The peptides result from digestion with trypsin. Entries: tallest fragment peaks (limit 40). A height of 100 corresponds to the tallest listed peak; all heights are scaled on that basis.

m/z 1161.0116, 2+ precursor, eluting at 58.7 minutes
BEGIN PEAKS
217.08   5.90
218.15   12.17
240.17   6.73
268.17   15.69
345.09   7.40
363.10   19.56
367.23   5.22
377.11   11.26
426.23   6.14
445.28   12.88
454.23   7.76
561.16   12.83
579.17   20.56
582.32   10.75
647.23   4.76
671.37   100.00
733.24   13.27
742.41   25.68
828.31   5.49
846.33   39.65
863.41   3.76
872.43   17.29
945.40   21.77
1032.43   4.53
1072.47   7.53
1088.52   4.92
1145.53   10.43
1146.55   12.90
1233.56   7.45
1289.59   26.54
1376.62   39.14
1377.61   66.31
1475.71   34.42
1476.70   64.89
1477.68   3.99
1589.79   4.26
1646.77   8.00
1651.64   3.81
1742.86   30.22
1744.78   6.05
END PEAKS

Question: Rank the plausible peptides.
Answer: TDC[Carbamidomethyl]SDPGIVSGSGC[Carbamidomethyl]WAPEGGIKA
ID confidence: 99%

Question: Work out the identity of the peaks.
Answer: 671.37: y7; 846.33: b8; 1376.62: y14; 1475.71: y15; 1742.86: y18; 1289.59: y13; 742.41: y8; 945.40: b9; 579.17: b5; 363.10: int DC[Carbamidomethyl]S; 268.17: int PGI; 733.24: b7; 445.28: y5; 561.16: b5-H2O; 218.15: y2; 377.11: b3; 582.32: int PEGGIK; 1145.53: y11; 454.23: int PEGGI; 345.09: int DC[Carbamidomethyl]S-H2O; 217.08: b2; 828.31: b8-H2O; 367.23: int PGIV; 1088.52: y10; 1032.43: b10; 863.41: y18-NH3(2+)

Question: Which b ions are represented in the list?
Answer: b2, b3, b5, b7, b8, b9 and b10.

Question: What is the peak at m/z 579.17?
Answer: It is b5 at m/z 579.17: the first 5 residues (TDCSD), charge 1+.